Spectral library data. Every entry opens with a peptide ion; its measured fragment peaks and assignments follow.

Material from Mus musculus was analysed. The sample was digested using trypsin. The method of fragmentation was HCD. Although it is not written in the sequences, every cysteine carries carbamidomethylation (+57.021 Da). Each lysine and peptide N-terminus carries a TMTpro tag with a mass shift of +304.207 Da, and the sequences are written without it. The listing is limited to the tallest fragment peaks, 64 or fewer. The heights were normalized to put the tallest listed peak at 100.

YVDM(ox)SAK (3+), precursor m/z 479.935
125.07 : 2
136.04 : 2
153.07 : 2
159.08 : 5 SA internal
171.08 : 4
182.04 : 9
199.07 : 7
209.65 : 3
215.10 : 3 VD internal
217.06 : 7 M(ox)S-H2O internal
230.17 : 6
232.18 : 2
233.18 : 2
235.07 : 3 M(ox)S internal
263.07 : 19 DM(ox) internal
268.09 : 2
305.21 : 12 intact tag
314.08 : 4
332.09 : 5
337.71 : 2
341.69 : 3
360.21 : 3
362.14 : 6 VDM(ox) internal
369.71 : 2 y4-H2O^2
383.21 : 4
388.29 : 8
394.72 : 3
395.22 : 2
403.72 : 7
408.71 : 3
412.73 : 3
415.21 : 5
417.72 : 6
426.72 : 2
430.24 : 3
439.24 : 4
440.28 : 9 a1
440.71 : 2
446.60 : 3
449.72 : 3
450.32 : 4
451.32 : 100 y1
452.60 : 6
461.30 : 2
467.27 : 3
468.28 : 64 b1
522.36 : 49 y2
532.34 : 2
539.35 : 5 a2
566.34 : 2
567.35 : 48 b2
584.37 : 6
591.38 : 6 y3-H2O
609.39 : 39 y3
619.37 : 3
681.37 : 4
682.37 : 99 b3
699.40 : 2
765.41 : 5 b4-CH4SO
783.42 : 9
829.41 : 8 b4
834.43 : 3
898.43 : 6 b5-H2O
916.44 : 2 b5
Probability correct: 0.99

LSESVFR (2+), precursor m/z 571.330
120.08 : 8 imm(F)
136.08 : 2
158.09 : 4 y1-NH3
175.12 : 15 y1
190.10 : 3
230.17 : 5
232.18 : 2
233.18 : 3
305.16 : 7 y2-NH3
305.21 : 3 intact tag
314.18 : 3
376.25 : 2
404.28 : 2
418.30 : 4 b1
430.22 : 3
448.76 : 5
451.32 : 8
455.26 : 4
491.31 : 4
497.80 : 5
505.30 : 5
508.29 : 9 y4
511.80 : 4
514.31 : 8
520.81 : 6
526.82 : 3
540.33 : 4
549.32 : 2
550.39 : 2
562.32 : 9 p-H2O^2
562.82 : 77 p-NH3^2
588.31 : 2
634.37 : 6 b3
703.40 : 3 b4-H2O
721.41 : 9 b4
724.36 : 5 y6
735.38 : 3
738.38 : 3
792.48 : 2 a5
802.46 : 3 b5-H2O
820.47 : 11 b5
837.44 : 3
866.48 : 2
892.50 : 2
909.48 : 5
912.49 : 5
919.51 : 2
962.50 : 2
963.49 : 18
964.49 : 20
966.50 : 7
967.55 : 3 b6
968.51 : 4
969.51 : 6
979.52 : 13
980.52 : 71
981.52 : 100
984.53 : 32
986.53 : 46
993.49 : 3
1008.51 : 2
1009.51 : 5
1010.51 : 9
1014.53 : 3
Probability correct: 0.90